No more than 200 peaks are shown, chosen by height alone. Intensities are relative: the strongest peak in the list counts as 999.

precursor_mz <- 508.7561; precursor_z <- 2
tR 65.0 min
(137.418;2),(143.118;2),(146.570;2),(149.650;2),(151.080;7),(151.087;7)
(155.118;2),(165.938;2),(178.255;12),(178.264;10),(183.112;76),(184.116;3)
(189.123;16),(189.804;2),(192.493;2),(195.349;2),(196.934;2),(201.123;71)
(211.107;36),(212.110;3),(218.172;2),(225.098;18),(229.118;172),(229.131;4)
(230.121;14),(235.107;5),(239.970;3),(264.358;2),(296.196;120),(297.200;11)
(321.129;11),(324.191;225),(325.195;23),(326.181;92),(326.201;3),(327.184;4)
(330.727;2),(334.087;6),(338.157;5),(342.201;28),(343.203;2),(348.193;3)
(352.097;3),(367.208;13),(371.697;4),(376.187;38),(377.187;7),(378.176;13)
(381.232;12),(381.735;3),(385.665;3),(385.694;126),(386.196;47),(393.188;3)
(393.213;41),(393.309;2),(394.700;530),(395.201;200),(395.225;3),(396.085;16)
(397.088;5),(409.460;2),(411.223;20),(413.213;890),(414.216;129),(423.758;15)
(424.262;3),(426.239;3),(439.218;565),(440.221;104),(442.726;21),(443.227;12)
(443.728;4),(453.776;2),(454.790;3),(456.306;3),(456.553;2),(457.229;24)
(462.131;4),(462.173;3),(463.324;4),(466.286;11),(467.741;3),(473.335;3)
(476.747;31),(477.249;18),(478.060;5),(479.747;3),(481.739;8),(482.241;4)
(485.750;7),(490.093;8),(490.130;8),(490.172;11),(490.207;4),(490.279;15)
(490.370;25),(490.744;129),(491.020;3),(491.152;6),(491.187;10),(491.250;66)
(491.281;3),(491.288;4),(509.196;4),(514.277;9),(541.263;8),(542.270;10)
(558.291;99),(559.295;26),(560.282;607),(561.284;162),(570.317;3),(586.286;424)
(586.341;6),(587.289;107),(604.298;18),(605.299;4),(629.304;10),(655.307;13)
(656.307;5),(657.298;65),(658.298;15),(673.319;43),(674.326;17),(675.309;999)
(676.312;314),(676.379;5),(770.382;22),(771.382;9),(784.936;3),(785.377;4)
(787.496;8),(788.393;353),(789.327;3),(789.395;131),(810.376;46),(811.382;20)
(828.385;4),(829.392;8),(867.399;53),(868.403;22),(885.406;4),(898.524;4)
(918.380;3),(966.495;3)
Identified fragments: {"189.12": "y2 +GL", "326.18": "y3 +H", "413.21": "y4 +S", "560.28": "y5 +F", "675.31": "y6 +D", "338.16": "y6 2+", "788.39": "y7 +I", "394.70": "y7 2+", "229.12": "b2 +EV", "342.20": "b3 +I", "457.23": "b4 +D", "604.30": "b5 +F", "828.39": "b7 +SH", "885.41": "b8 +G", "395.20": "y4-H2O", "542.27": "y5-H2O", "657.30": "y6-H2O", "770.38": "y7-H2O", "385.69": "y7-H2O 2+", "211.11": "b2-H2O", "324.19": "b3-H2O", "439.22": "b4-H2O", "586.29": "b5-H2O", "673.32": "b6-H2O", "810.38": "b7-H2O", "867.40": "b8-H2O", "201.12": "a2", "225.10": "SH internal", "235.11": "FS internal", "376.19": "IDF internal", "212.11": "b2-H2O 13C", "230.12": "b2 13C", "325.20": "b3-H2O 13C", "326.20": "b3-H2O 13C2", "327.18": "y3 13C", "343.20": "b3 13C", "377.19": "IDF internal 13C", "386.20": "y7-H2O 2+ 13C", "414.22": "y4 13C", "440.22": "b4-H2O 13C", "561.28": "y5 13C", "587.29": "b5-H2O 13C", "605.30": "b5 13C", "658.30": "y6-H2O 13C", "674.33": "b6-H2O 13C", "676.31": "y6 13C", "771.38": "y7-H2O 13C", "789.40": "y7 13C", "811.38": "b7-H2O 13C", "868.40": "b8-H2O 13C"}
Likeliest peptide: EVIDFSHGL, very strong
Elemental formula: C46H69N11O15
Bonds covered: 7 of 8
Observed mass: 1015.498 Da
Stretches of unproven order: E1-V2

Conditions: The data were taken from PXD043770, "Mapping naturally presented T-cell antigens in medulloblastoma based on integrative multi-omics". Species of origin: Homo sapiens. Sample conditions: material: brain tumor tissue; clinical group: medulloblastoma; extract: HLA class I immunoprecipitation (W6/32). Digestion protocol: none (no protease). Spectra were acquired by CID fragmentation; the instrument was Orbitrap Fusion Lumos.